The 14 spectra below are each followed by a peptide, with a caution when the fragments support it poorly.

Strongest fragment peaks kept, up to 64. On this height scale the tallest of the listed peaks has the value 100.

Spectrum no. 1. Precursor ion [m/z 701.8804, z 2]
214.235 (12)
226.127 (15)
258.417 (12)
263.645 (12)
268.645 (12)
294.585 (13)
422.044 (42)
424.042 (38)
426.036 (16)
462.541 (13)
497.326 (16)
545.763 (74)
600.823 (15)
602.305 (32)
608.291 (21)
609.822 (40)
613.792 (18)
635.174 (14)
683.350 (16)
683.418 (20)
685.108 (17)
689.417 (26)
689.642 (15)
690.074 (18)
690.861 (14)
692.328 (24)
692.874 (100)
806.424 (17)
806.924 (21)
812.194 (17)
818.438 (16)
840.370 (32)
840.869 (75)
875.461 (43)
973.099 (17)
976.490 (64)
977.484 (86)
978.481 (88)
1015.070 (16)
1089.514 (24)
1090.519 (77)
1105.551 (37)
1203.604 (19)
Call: ALLETGNGTSQLAK [90%]
Mods: none; Theoretical neutral mass: 1401.7464 Da; Peptide ends: one end was not made by the enzyme; Residues the ladder does not order: A1-L2, E4-T5, N7-K14
Peak labels: 609.822 y_12^2 | 692.874 parent-H2O^2 | 818.438 y_8 | 875.461 y_9 | 1105.551 y_11

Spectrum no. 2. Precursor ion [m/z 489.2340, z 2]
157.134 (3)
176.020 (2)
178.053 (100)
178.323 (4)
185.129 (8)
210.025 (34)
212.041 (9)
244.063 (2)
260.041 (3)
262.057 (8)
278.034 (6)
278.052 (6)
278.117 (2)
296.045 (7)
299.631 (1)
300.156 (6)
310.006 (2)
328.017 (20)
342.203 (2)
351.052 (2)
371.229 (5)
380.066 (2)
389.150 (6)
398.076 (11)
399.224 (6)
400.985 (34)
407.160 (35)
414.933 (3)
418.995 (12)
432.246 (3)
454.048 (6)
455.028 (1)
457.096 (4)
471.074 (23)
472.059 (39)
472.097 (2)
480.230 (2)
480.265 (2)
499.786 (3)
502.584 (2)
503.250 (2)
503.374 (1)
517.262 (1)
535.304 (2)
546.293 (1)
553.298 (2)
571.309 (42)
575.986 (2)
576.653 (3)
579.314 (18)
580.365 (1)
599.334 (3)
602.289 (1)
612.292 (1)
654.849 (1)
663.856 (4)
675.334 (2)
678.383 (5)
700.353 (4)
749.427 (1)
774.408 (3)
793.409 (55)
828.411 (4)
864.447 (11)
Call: not identified

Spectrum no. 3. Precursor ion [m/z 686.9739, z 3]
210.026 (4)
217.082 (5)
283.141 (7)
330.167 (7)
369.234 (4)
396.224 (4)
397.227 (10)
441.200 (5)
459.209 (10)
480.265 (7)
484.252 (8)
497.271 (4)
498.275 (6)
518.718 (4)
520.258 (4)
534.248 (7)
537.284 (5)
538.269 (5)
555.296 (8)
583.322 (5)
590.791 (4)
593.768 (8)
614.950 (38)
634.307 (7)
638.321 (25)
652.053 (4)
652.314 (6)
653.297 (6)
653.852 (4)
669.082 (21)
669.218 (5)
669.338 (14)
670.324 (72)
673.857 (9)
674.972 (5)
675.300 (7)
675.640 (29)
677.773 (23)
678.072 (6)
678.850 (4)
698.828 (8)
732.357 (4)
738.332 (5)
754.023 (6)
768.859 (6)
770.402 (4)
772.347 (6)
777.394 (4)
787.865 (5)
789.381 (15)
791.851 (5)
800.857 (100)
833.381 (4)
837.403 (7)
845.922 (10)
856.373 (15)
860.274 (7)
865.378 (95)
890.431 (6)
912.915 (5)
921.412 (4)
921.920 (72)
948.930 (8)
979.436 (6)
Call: TDIEGM(ox)ESLSHYW(diox)STVR [80%]
Peak labels: 217.082 b_2 | 330.167 b_3 | 441.200 b_4-H2O | 459.209 b_4 | 534.248 y_8^2 | 590.791 y_9^2 | 614.950 y_15^3 | 634.307 y_10^2 | 698.828 y_11^2 | 768.859 y_13-CH4SO^2 | 772.347 y_12^2 | 791.851 y_13-H2O^2 | 800.857 y_13^2 | 833.381 y_14-CH4SO^2 | 856.373 y_14-H2O^2 | 865.378 y_14^2 | 912.915 y_15-H2O^2 | 921.920 y_15^2 | 979.436 y_16^2

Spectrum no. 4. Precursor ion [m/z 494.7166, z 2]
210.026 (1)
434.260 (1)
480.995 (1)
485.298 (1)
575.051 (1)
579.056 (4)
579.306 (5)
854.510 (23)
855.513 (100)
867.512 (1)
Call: EASIYDQY [40%]
Peak labels: none

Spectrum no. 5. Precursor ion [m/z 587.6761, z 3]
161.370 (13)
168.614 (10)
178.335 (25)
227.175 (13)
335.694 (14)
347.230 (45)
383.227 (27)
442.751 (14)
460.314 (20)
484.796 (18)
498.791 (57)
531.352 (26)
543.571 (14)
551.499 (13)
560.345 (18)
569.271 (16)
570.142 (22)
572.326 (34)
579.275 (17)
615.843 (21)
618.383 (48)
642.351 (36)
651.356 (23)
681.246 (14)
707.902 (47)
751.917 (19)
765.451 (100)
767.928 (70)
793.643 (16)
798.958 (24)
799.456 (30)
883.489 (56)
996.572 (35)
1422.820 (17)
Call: LLGATGGIEAIFSALSIK [90%]
Mods: none; Theoretical neutral mass: 1760.0084 Da; Peptide ends: one end was not made by the enzyme; Residues the ladder does not order: G3-A10, S16-K18
Peak labels: 227.175 b_2 | 347.230 y_3 | 383.227 y_7^2 | 460.314 y_4 | 531.352 y_5 | 618.383 y_6 | 765.451 y_7 | 767.928 y_16^2 | 883.489 b_10 | 996.572 b_11

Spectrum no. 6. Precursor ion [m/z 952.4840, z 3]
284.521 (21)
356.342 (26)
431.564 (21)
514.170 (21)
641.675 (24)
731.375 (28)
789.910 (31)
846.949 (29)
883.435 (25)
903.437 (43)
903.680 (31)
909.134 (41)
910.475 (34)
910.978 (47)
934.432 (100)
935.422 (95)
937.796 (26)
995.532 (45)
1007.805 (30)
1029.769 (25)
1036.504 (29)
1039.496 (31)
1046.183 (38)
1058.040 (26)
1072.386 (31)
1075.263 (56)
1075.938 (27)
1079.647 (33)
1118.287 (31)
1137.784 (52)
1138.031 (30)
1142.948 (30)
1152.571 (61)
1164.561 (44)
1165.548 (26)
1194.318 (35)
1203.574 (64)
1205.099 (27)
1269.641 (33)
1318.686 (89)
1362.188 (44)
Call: TC(cam)HEILDLGIAQNIIQGLQQYQVSN [90%]
Mods: carbamidomethylation on C2; Theoretical neutral mass: 2854.4283 Da; Peptide ends: one end was not made by the enzyme; Residues the ladder does not order: T1-G9, A11-I14, G17-L18, Q19-Y21, Q22-V23
Peak labels: 789.910 b_14^2 | 910.475 b_16^2 | 910.978 b_16^2 iso1 | 995.532 b_18^2 | 1036.504 y_9 | 1039.496 b_9 | 1152.571 b_10 | 1164.561 y_10 | 1205.099 b_21^2 | 1318.686 b_23^2 | 1362.188 b_24^2

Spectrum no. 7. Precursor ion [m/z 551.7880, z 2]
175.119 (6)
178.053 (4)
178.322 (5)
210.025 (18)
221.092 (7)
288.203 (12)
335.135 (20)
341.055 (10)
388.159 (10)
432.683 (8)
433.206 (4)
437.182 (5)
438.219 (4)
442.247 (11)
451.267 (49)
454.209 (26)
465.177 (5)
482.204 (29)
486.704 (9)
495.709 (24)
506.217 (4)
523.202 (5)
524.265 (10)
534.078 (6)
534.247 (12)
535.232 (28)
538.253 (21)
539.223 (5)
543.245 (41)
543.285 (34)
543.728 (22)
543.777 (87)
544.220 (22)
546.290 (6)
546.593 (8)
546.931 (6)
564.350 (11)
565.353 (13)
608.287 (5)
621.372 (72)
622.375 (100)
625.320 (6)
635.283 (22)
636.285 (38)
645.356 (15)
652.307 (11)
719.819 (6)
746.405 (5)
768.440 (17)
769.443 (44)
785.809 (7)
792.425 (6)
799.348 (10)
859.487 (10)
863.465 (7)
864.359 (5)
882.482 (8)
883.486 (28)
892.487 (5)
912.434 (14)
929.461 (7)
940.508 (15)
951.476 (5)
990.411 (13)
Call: YGNFGIYLR [99%]
Mods: none; Theoretical neutral mass: 1101.5607 Da; Protein match: Probable glycine dehydrogenase (decarboxylating) subunit 2 (gcvPB, P64219); Location: 328-336; Peptide ends: one end was not made by the enzyme; Residues the ladder does not order: Y1-G2
Peak labels: 175.119 y_1 | 221.092 b_2 | 288.203 y_2 | 335.135 b_3 | 451.267 y_3 | 454.209 a_4 | 465.177 b_4-NH3 | 482.204 b_4 | 539.223 b_5 | 564.350 y_4 | 621.372 y_5 | 635.283 b_6-NH3 | 652.307 b_6 | 768.440 y_6 | 882.482 y_7

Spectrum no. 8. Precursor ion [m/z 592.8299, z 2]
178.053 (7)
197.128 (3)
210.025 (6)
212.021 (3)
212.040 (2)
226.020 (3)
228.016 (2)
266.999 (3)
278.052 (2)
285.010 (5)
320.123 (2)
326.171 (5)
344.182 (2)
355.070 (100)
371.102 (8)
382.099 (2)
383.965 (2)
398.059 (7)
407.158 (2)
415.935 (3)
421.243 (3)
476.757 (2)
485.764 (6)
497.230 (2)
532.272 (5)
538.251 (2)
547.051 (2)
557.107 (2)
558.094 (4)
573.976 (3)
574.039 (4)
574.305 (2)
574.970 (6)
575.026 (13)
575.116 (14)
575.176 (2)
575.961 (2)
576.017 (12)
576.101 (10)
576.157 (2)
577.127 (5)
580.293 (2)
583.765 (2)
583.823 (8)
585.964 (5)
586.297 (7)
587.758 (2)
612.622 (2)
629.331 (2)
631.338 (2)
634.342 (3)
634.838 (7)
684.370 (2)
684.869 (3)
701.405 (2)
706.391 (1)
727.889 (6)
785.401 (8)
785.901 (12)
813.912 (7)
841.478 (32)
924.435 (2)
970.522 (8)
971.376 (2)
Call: LTEPIVNVGDK [60%]
Peak labels: 197.128 b_2-H2O | 326.171 b_3-H2O | 344.182 b_3 | 421.243 y_8^2 | 476.757 y_9-H2O^2 | 485.764 y_9^2 | 532.272 y_5 | 583.823 parent-H2O^2 | 631.338 y_6 | 841.478 y_8 | 970.522 y_9

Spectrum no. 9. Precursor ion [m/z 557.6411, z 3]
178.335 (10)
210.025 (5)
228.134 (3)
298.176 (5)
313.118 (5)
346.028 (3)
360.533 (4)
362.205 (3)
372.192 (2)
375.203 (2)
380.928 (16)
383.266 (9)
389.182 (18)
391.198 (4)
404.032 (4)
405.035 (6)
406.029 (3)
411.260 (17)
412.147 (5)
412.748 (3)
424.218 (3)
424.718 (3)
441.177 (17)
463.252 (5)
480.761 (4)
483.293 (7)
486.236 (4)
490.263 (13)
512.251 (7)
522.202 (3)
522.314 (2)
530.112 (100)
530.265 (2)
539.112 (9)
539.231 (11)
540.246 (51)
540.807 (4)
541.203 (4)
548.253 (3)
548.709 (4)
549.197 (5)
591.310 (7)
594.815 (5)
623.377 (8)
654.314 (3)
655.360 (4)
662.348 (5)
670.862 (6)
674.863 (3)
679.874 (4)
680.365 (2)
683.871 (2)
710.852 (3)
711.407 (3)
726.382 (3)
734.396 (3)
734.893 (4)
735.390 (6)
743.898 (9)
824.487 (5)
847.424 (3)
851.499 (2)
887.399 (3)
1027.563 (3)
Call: ALQGIDILGQAQTGTGK [99%]
Mods: none; Theoretical neutral mass: 1669.8999 Da; Protein match: DEAD-box ATP-dependent RNA helicase CshA (cshA, Q99SH6); Location: 36-52; Peptide ends: one end was not made by the enzyme; Residues the ladder does not order: A1-L2, G4-I5, D6-I7, G9-Q10, G14-K17
Peak labels: 362.205 y_4 | 424.218 y_9^2 | 424.718 y_9^2 iso1 | 463.252 y_5 | 480.761 y_10^2 | 483.293 b_5 | 591.310 y_6 | 594.815 y_12^2 | 662.348 y_7 | 670.862 y_14-H2O^2 | 679.874 y_14^2 | 711.407 b_7 | 734.893 y_15-H2O^2 | 735.390 y_15-NH3^2 | 743.898 y_15^2 | 824.487 b_8 | 847.424 y_9

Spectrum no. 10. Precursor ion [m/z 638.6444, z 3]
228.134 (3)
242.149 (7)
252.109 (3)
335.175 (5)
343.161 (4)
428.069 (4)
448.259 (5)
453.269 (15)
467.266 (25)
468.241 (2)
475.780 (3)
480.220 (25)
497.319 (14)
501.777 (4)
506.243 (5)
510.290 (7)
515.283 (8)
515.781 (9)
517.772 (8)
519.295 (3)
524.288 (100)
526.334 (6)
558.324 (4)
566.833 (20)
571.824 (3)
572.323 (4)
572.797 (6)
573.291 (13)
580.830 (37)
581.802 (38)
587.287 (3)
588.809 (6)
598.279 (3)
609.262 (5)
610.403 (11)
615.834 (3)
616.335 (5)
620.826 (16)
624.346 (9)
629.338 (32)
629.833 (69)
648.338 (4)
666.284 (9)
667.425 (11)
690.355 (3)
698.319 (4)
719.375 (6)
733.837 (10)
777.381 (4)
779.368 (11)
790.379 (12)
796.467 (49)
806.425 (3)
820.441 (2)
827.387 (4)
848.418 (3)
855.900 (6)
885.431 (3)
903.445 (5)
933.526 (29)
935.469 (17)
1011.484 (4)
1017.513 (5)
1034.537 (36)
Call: FLTPEESVYEAEALMGK [90%]
Mods: none; Theoretical neutral mass: 1912.9128 Da; Protein match: Inosine-5'-monophosphate dehydrogenase (guaB, P65169); Location: 101-117; Peptide ends: one end was not made by the enzyme; Residues the ladder does not order: F1-L2, T3-V8, M15-K17
Peak labels: 335.175 y_3 | 448.259 y_4 | 506.243 y_9^2 | 519.295 y_5 | 648.338 y_6 | 719.375 y_7 | 827.387 y_15^2 | 848.418 y_8 | 885.431 b_8-H2O | 903.445 b_8 | 1011.484 y_9

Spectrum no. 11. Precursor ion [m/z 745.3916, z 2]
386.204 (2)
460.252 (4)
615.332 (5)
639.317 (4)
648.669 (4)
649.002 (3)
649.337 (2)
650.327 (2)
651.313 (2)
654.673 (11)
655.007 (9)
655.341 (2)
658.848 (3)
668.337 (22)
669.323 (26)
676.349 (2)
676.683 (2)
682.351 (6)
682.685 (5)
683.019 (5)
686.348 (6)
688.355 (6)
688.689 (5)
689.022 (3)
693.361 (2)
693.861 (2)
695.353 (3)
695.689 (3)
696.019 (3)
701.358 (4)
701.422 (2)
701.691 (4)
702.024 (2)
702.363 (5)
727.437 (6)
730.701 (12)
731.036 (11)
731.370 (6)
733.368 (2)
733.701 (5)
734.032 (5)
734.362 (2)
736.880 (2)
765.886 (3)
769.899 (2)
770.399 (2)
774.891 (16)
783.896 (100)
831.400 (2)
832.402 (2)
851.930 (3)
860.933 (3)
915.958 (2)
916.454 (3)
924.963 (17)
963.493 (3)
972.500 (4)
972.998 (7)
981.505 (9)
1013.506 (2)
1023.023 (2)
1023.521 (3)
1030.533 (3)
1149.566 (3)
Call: VIQNNNYAISTPR [45%]
Peak labels: 460.252 y_4 | 639.317 y_11^2 | 736.880 parent-NH3^2 | 1013.506 b_9-NH3 | 1030.533 b_9 | 1149.566 y_10

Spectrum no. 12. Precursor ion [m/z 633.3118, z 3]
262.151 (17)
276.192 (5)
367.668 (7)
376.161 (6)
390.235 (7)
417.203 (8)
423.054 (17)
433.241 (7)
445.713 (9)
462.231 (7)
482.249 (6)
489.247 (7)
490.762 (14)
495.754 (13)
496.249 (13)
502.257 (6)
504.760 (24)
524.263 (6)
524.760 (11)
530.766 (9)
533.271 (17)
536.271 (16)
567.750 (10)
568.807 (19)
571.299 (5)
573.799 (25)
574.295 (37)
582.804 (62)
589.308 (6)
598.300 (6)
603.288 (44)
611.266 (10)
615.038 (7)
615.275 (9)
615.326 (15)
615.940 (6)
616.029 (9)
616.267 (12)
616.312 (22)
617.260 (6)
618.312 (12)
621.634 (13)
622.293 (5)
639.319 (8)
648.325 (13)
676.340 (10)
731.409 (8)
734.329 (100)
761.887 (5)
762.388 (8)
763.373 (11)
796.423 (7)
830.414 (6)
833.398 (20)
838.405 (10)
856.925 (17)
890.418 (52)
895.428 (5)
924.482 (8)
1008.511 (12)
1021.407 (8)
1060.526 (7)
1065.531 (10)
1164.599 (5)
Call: ANSELHSVGLGVMNLHGY [99%]
Mods: none; Theoretical neutral mass: 1896.9152 Da; Peptide ends: one end was not made by the enzyme; Residues the ladder does not order: A1-N2, S3-V8, G17-Y18
Peak labels: 367.668 y_6^2 | 376.161 y_3 | 417.203 y_7^2 | 445.713 y_8^2 | 489.247 y_4 | 495.754 b_10-H2O^2 | 496.249 b_10-NH3^2 | 502.257 y_9^2 | 504.760 b_10^2 | 524.263 b_11-H2O^2 | 524.760 b_11-NH3^2 | 530.766 y_10^2 | 533.271 b_11^2 | 573.799 b_12-H2O^2 | 574.295 b_12-NH3^2 | 582.804 b_12^2 | 603.288 y_5 | 639.319 b_13-H2O^2 | 648.325 b_13^2 | 734.329 y_6 | 761.887 b_15^2 | 762.388 b_15^2 iso1 | 830.414 b_16^2 | 833.398 y_7 | 838.405 b_8 | 856.925 y_16^2 | 890.418 y_8 | 895.428 b_9 | 1008.511 b_10 | 1060.526 y_10 | 1065.531 b_11 | 1164.599 b_12

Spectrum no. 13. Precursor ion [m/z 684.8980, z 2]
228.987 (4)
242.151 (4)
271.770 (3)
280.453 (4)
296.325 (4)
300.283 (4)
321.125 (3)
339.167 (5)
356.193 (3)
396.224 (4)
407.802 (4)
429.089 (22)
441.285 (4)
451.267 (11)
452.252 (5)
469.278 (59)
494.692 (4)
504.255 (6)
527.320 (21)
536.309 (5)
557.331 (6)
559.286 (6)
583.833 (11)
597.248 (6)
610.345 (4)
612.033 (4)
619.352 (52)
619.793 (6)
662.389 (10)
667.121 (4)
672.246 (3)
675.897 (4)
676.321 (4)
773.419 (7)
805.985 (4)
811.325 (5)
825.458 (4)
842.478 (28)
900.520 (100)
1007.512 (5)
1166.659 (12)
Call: QLNIPIYGGPLAL [90%]
Mods: none; Theoretical neutral mass: 1367.7813 Da; Protein match: Ribonuclease J 1 (rnj1, Q99V09); Location: 89-101; Peptide ends: one end was not made by the enzyme; Residues the ladder does not order: Q1-L2, P5-Y7, G8-L11, A12-L13
Peak labels: 242.151 b_2 | 339.167 b_3-NH3 | 356.193 b_3 | 441.285 a_4 | 451.267 b_4-H2O | 452.252 b_4-NH3 | 469.278 b_4 | 527.320 y_6 | 662.389 b_6-NH3 | 675.897 parent-H2O^2 | 825.458 b_7-NH3 | 842.478 b_7 | 900.520 y_9 | 1166.659 b_11

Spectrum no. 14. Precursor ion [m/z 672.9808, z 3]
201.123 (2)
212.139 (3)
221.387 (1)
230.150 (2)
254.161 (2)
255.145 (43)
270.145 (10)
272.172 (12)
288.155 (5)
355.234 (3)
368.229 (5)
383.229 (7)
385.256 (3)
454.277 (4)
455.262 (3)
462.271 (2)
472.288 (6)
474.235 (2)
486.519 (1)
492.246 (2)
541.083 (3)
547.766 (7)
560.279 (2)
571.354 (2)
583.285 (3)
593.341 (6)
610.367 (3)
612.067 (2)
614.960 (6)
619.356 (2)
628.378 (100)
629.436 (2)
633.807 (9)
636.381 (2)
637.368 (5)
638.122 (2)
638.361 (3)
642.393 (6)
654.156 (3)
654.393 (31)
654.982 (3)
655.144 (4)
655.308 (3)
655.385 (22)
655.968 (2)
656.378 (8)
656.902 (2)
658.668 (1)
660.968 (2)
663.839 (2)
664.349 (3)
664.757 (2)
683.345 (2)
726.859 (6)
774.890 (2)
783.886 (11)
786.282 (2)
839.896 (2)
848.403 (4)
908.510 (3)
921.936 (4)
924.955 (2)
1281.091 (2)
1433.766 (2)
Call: SSFENSVTAPAGN(deam)QGHGLDK [60%]; or SSFENSVTAPAGNQ(deam)GHGLDK [15%]
Peak labels for the first candidate: 547.766 y_11^2 | 583.285 y_12^2 | 614.960 y_18^3 | 633.807 y_13^2 | 683.345 y_14^2 | 726.859 y_15^2 | 783.886 y_16^2 | 839.896 y_17-NH3^2 | 848.403 y_17^2 | 921.936 y_18^2

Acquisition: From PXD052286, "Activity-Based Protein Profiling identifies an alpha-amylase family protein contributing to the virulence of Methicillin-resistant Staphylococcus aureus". Origin (species): Staphylococcus aureus. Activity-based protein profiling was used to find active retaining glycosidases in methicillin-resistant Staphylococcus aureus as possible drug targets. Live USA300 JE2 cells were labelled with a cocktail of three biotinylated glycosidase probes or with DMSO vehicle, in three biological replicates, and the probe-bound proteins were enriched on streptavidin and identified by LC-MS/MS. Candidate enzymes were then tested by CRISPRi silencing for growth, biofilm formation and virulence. Sample conditions: strain: USA300 JE2; material: cells; medium: tryptic soy agar with 100 mM MgCl2; time: 24 h growth; extract: streptavidin enrichment of probe-labelled proteins. Enzymatic digestion was performed using trypsin. Tandem mass spectra were obtained on LTQ Orbitrap by means of CID fragmentation.